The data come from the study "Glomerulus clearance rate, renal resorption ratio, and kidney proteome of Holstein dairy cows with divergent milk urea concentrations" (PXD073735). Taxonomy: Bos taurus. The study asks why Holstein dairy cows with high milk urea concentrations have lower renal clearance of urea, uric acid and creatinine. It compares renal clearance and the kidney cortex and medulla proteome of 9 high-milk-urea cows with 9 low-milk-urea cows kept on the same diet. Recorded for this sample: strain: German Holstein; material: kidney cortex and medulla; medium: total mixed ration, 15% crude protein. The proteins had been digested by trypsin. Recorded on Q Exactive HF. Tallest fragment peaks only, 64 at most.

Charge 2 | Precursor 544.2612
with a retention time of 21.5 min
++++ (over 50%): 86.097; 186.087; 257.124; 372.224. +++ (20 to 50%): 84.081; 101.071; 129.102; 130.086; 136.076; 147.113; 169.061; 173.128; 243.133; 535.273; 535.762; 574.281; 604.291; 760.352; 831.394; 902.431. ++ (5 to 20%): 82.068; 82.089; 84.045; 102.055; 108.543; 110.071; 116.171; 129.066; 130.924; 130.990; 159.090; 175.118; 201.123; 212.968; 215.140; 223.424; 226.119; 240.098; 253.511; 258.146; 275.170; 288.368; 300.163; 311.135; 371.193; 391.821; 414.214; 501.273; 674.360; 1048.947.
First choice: GQAAWSDPQK (prob. 0.99)
PTMs: none
Calculated monoisotopic mass: 1086.5094 Da
Error: -1.4 ppm
Cleavages seen: 7 of 9
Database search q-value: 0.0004
Protein: L-xylulose reductase (DCXR, Q1JP75)
Protein's organism: Bos taurus
Observed mass: 1086.508 Da
Cleavage: one end was not made by the enzyme
Fragment matches:
147.113,y1
275.170,y2
372.224,y3
574.281,y5
760.352,y6
831.394,y7
902.431,y8
186.087,b2
257.124,b3
129.102,y1-H2O
130.086,y1-NH3
258.146,y2-NH3
169.061,b2-NH3
240.098,b3-NH3
311.135,b4-NH3
226.119,int(PQ)
84.045,Q-NH3 immonium
84.081,K-NH3 immonium
101.071,Q immonium
159.090,W immonium